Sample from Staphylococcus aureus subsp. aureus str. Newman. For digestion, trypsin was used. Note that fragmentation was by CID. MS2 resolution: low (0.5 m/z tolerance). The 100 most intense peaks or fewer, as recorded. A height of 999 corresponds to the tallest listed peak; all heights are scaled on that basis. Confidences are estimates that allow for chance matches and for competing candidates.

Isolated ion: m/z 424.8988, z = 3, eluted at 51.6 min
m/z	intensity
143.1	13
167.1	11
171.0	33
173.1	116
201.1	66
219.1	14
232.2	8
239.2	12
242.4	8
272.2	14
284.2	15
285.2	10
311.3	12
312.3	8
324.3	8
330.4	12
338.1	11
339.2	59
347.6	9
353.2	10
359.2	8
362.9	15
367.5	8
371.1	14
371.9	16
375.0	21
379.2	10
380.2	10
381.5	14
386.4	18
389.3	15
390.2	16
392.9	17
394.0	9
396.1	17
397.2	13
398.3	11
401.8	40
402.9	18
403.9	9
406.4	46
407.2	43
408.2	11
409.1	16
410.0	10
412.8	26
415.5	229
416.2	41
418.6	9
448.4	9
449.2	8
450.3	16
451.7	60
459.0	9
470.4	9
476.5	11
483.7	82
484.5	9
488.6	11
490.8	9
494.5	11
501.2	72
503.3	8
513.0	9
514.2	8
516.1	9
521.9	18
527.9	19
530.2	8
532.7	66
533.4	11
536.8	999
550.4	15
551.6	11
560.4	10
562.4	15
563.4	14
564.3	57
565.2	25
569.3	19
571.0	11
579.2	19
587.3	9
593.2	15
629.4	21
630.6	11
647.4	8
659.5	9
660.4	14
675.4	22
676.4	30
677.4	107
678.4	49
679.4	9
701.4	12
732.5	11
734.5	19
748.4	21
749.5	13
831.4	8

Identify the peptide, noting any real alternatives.
SLAVAVYNHYK(+8.01)
Confidence: firm

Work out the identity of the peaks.
y9^2+ = 536.8 | a2 = 173.1 | y8^2+ = 501.2 | b2 = 201.1 | y7^2+ = 451.7